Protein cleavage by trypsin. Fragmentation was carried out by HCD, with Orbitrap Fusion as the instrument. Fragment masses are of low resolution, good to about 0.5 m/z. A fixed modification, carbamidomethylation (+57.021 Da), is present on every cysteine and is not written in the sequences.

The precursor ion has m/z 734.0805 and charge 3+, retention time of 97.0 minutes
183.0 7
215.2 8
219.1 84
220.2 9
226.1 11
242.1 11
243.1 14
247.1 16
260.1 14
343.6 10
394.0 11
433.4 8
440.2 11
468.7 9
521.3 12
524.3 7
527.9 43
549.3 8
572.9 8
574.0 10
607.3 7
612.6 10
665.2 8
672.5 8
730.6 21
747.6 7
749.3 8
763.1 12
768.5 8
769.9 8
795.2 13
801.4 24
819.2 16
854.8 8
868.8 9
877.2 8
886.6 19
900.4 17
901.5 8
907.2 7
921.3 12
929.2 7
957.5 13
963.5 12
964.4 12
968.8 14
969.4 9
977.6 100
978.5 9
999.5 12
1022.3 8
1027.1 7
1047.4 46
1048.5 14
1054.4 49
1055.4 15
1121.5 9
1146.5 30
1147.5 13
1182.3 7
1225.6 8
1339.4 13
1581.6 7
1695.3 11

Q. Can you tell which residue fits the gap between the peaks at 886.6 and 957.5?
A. Subtraction gives 70.9, which matches the residue mass of alanine (A) (71.0).

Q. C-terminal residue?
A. L/I, that is, leucine or isoleucine.

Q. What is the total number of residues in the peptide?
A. Length: 20 residues.

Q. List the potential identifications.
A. FVDSLTRLDVPAGVDIEIKL (firm, 99%)

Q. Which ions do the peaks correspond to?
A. 260.1 = y2 | 886.6 = y8 | 957.5 = y9 | 1054.4 = y10 | 527.9 = y10(2+) | 769.9 = y14(2+) | 977.6 = y18(2+) | 1027.1 = y19(2+) | 247.1 = b2 | 1047.4 = b9 | 524.3 = b9(2+) | 1146.5 = b10 | 574.0 = b10(2+) | 242.1 = y2-H2O | 243.1 = y2-NH3 | 801.4 = b7-H2O | 1225.6 = b11-H2O | 219.1 = a2 | 1048.5 = b9 13C | 1055.4 = y10 13C | 1147.5 = b10 13C

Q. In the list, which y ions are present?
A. y2, y8, y9, y10, y14, y18 and y19.

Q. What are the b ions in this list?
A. b2, b9 and b10.

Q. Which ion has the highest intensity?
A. mz=977.6; ion=y18(2+); description=the last 18 residues (DSLTRLDVPAGVDIEIKL), charge 2+